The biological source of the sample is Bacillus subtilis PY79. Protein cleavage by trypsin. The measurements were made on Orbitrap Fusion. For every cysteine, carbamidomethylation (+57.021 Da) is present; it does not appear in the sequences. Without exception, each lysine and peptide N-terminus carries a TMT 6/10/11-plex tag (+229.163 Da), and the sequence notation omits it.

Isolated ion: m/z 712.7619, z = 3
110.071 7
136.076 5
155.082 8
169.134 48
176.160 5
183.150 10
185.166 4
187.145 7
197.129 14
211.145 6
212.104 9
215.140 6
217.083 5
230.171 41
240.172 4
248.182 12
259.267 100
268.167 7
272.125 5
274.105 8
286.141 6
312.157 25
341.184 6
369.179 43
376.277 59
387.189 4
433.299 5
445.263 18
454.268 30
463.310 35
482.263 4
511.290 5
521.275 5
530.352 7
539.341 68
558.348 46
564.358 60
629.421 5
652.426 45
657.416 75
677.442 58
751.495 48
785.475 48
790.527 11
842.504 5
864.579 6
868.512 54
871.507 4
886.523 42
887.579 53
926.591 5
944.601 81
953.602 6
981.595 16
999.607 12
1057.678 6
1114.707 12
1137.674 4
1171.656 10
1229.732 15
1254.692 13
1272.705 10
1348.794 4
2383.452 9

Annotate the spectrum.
{"y1 +K": 376.277, "y2 +Y": 539.341, "y3 +L": 652.426, "y4 +V": 751.495, "y5 +I": 864.579, "y8 +GN[Deamidated]T": 1137.674, "b2 +SQ": 445.263, "b3 +L": 558.348, "b4 +V": 657.416, "b5 +Q": 785.475, "b6 +T": 886.523, "b7 +I": 999.607, "b9 +GN[Deamidated]": 1171.656, "b10 +T": 1272.705, "b6-H2O": 868.512, "b7-H2O": 981.595, "b10-H2O": 1254.692, "a3": 530.352, "a4": 629.421, "internal TI-CO": 187.145, "internal TI-H2O": 197.129, "internal TI": 215.140, "internal N[Deamidated]T": 217.083, "internal GN[Deamidated]T": 274.105, "internal IGN[Deamidated]": 286.141, "internal TIGN[Deamidated]": 387.189, "imm Y": 136.076, "cleaved tag": 230.171}

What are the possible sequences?
SQLVQTIGN[Deamidated]TIVLYK, firm

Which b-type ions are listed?
b2, b3, b4, b5, b6, b7, b9 and b10.

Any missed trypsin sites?
No site was missed.

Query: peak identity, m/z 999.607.
That peak, m/z 999.607, is b7: the first 7 residues (SQLVQTI), charge 1+.